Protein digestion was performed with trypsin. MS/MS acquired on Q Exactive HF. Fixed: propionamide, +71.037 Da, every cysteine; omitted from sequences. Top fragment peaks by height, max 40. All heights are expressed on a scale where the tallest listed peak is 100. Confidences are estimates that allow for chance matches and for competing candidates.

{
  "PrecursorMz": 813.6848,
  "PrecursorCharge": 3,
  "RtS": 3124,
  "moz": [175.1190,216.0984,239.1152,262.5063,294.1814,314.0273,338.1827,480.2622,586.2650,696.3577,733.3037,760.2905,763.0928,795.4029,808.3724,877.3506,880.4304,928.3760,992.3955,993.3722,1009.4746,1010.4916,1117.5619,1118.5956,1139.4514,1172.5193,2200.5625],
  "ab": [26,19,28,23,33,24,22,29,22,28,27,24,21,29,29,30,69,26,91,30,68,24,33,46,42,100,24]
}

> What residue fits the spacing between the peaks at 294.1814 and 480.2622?
Observed difference: 186.0808. Matching residue: tryptophan (W). Residue mass: 186.0793.

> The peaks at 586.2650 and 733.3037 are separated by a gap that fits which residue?
A difference of 147.0387 is observed; it matches methionine (M) with oxidation, residue mass 147.0354.

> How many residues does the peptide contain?
Peptide length = 20 residues.

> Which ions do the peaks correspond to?
294.1814,y2 +FK
480.2622,y3 +W
880.4304,y7
1009.4746,y8 +E
239.1152,b2 +HT
338.1827,b3 +V
586.2650,b5 +M[+15.9949]T
733.3037,b6 +M[+15.9949]
877.3506,b8 +GS
992.3955,b9 +D
1139.4514,b10 +F
216.0984,NT internal

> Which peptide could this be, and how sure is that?
HTVM[+15.9949]TM[+15.9949]GSDFQYENANTWFK (99%)

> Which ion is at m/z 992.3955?
m/z 992.3955 is b9: the first 9 residues (HTVMTMGSD), charge 1+.

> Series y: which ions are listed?
y2, y3, y7 and y8.